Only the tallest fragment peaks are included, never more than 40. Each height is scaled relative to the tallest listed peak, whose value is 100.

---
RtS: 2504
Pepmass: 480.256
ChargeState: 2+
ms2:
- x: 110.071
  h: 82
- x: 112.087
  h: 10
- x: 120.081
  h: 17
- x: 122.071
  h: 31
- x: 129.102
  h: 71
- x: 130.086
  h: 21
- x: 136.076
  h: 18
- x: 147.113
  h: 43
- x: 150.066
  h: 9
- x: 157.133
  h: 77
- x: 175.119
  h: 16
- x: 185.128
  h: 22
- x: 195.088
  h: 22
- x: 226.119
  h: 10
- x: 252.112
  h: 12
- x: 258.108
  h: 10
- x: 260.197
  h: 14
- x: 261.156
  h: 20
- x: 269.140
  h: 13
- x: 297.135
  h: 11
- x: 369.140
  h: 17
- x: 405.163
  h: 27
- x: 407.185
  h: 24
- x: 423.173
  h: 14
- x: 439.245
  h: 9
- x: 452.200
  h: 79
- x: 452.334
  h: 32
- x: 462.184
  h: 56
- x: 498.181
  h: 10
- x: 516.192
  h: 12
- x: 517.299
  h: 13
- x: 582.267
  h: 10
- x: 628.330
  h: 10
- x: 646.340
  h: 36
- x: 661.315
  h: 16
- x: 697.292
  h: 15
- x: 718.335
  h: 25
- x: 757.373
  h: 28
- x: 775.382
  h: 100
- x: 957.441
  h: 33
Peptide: ALEEQELK
Assignment confidence: 0.99
Other contenders: none found
Modifications: none
Molecular formula: C41H70N10O16
Calculated mass: 958.4971 Da
Cleavages seen: 5 of 7
Labelled peaks: 129.102 [y1-H2O]; 130.086 [y1-NH3]; 147.113 [y1]; 157.133 [a2]; 185.128 [b2]; 260.197 [y2]; 516.192 [int EEQE]; 517.299 [y4]; 628.330 [y5-H2O]; 646.340 [y5]; 757.373 [y6-H2O]; 775.382 [y6]

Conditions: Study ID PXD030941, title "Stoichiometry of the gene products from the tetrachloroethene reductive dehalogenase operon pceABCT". Digestion: trypsin. MS instrument: Orbitrap Exploris 480.